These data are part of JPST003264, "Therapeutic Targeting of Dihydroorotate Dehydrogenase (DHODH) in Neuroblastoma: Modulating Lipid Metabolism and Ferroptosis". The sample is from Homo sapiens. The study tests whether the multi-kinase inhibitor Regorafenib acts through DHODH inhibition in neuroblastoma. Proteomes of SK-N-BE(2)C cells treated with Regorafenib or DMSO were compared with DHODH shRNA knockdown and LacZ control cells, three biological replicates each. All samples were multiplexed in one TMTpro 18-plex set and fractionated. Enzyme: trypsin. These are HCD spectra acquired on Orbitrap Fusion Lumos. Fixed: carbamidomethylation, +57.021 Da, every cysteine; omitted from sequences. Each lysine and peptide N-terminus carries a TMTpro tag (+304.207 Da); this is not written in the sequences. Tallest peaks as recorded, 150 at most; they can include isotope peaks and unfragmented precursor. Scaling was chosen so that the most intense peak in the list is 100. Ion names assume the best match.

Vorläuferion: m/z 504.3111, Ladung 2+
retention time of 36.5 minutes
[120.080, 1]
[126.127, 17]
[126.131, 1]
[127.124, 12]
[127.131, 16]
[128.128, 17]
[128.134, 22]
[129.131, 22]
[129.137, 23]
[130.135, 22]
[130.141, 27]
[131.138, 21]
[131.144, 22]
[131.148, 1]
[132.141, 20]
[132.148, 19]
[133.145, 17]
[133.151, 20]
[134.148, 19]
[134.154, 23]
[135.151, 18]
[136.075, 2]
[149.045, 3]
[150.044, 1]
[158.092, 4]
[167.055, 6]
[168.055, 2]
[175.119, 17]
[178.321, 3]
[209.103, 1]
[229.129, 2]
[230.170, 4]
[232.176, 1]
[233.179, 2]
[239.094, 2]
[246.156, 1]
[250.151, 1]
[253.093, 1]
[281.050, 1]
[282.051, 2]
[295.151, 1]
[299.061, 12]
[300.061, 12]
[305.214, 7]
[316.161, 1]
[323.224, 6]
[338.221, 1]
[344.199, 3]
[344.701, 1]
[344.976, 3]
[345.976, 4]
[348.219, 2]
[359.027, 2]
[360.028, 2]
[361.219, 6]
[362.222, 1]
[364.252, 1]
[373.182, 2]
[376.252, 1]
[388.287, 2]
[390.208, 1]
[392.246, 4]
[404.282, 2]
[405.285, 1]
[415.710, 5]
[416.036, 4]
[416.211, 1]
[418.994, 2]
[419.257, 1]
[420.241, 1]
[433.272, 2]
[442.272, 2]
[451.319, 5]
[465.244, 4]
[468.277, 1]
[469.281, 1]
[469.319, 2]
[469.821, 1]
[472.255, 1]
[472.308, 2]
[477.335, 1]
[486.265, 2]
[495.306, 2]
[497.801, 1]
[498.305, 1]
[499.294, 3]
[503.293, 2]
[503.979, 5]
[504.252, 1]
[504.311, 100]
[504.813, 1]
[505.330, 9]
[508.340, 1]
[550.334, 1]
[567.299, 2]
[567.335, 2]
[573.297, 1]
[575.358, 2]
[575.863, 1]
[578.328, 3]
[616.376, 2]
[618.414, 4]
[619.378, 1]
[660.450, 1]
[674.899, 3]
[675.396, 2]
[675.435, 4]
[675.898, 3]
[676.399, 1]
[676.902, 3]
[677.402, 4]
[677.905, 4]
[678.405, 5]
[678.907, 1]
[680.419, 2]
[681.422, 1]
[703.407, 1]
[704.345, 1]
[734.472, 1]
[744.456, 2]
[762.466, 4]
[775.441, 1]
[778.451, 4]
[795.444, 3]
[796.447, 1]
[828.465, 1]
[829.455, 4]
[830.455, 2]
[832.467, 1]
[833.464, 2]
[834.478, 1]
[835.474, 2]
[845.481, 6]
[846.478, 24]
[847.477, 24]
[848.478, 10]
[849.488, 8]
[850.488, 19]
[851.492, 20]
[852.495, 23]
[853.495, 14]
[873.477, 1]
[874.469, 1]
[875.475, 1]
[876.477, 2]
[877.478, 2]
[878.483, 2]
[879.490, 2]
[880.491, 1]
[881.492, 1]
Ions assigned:
prec++	504.311
reporter ion	130.141
reporter ion	129.137
reporter ion	134.154
reporter ion	128.134
reporter ion	130.135
reporter ion	131.144
reporter ion	129.131
reporter ion	131.138
reporter ion	132.141
reporter ion	133.151
reporter ion	132.148
reporter ion	134.148
reporter ion	135.151
y_1	175.119
reporter ion	133.145
reporter ion	128.128
reporter ion	126.127
reporter ion	127.131
reporter ion	127.124
whole tag	305.214
b_4	675.435
b_5	762.466
b_1	392.246
b_3	618.414
y_1-NH3	158.092
y_4-NH3	373.182
y_5-NH3	486.265
y_2-NH3	229.129
prec-H2O++	495.306
y_6	616.376
b_5-H2O	744.456
a_5	734.472
y_3-NH3	316.161
y_4	390.208
a_2	477.335
a_1	364.252
y_2	246.156
reporter ion	126.131
prec++ M+1	504.813
reporter ion	131.148
Sequence: SIIGSAR - 0.90
Mods: only the fixed ones
Theoretical neutral mass: 1006.6096 Da
Precursor mass error: -1.9 ppm
Intensity explained: 58%
Cleavages seen: 5 of 6
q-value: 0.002
Source protein: Large ribosomal subunit protein uL11m (MRPL11, Q9Y3B7)
Protein's organism: Homo sapiens
Order taken from the database: none